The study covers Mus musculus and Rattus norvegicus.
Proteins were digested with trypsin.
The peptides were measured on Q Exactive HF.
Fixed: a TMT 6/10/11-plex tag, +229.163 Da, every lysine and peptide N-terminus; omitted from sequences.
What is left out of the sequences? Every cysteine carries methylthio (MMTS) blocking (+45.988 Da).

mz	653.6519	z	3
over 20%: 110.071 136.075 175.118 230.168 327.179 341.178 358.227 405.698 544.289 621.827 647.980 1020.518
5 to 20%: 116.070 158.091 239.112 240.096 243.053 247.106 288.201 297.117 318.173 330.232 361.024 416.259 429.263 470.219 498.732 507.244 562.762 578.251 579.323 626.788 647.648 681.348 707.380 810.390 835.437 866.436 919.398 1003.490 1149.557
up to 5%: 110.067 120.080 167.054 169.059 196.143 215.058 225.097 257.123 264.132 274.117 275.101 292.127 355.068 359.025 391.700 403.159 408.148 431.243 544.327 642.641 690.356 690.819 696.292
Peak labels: 175.118 is y1, 288.201 is y2, 416.259 is y3, 579.323 is y4, 707.380 is y5, 835.437 is y6, 1020.518 is y8, 1149.557 is y9, 358.227 is b1, 429.263 is b2, 544.289 is b3, 681.348 is b4, 341.178 is b4++, 810.390 is b5, 405.698 is b5++, 470.219 is b6++, 498.732 is b7++, 562.762 is b8++, 626.788 is b9++, 690.819 is b10++, 158.091 is y1-NH3, 690.356 is y5-NH3, 1003.490 is y8-NH3, 330.232 is a1, 647.648 is p-H2O+++, 647.980 is p-NH3+++, 257.123 is int QQ, 264.132 is int QY-CO, 292.127 is int QY, 110.071 is immonium H, 136.075 is immonium Y, 230.168 is whole tag
Sequence: QADHEEGQQQYQLR
Chance of being right: 0.99
Not ruled out: none in contention
Calculated mass: 1957.9445 Da; Mass error: -5.4 ppm; Explained intensity: 76%; Cleavages seen: 13 of 13; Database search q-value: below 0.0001; Observed mass: 1957.934 Da; Order taken from the database: none